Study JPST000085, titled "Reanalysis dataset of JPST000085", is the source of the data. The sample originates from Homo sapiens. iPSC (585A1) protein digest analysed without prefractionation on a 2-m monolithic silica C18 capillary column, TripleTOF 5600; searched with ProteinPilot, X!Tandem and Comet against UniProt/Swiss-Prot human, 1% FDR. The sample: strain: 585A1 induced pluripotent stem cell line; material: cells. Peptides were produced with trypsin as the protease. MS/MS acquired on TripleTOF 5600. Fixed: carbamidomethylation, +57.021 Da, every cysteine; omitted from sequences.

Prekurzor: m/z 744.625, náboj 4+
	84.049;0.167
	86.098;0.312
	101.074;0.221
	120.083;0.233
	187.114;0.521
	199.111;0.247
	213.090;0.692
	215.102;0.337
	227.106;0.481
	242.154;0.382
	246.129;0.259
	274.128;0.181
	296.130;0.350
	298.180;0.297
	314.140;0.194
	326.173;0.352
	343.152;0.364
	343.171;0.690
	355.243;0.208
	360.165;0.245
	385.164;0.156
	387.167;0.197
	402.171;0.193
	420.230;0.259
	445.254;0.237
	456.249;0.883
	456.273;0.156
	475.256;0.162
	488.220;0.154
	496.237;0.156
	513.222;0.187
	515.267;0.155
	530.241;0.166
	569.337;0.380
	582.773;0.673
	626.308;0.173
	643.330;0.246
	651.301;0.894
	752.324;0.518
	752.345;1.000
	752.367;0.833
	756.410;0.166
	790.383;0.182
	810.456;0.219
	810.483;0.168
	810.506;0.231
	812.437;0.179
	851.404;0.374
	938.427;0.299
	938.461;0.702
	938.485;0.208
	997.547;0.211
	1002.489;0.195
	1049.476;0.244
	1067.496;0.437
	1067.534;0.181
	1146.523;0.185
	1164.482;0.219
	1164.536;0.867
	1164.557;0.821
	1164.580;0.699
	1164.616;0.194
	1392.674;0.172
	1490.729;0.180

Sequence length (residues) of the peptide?
It has 25 residues.

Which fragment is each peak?
  420.23 y3 +CLK
  651.30 y5 +CA
  752.35 y6 +T
  851.40 y7 +V
  938.43 y8 +S
  1067.50 y9 +E
  1164.54 y10 +P
  582.77 y10++
  1392.67 y12 +DI
  215.10 b2 +DV
  456.25 b4 +QL
  569.34 b5 +L
  810.48 b7 +QL
  1049.48 y9-H2O
  1146.52 y10-H2O
  326.17 int. PDI
  515.27 int. LQLC
  530.24 int. CLQQ
  86.10 imm(L/I)
  120.08 imm(F)

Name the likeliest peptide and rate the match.
1) DVQLLQLCLQQFPDIPESVTCACLK (99%)

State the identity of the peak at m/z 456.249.
The peak at m/z 456.249 is assigned to b4, which represents the first 4 residues (DVQL), charge 1+.

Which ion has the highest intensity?
The signal at m/z 752.345 corresponds to y6, namely the last 6 residues (TCACLK), charge 1+.

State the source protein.
Nucleolar protein 11 (NOL11, Q9H8H0), residues 482 to 506.

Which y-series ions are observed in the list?
y3, y5, y6, y7, y8, y9, y10 and y12.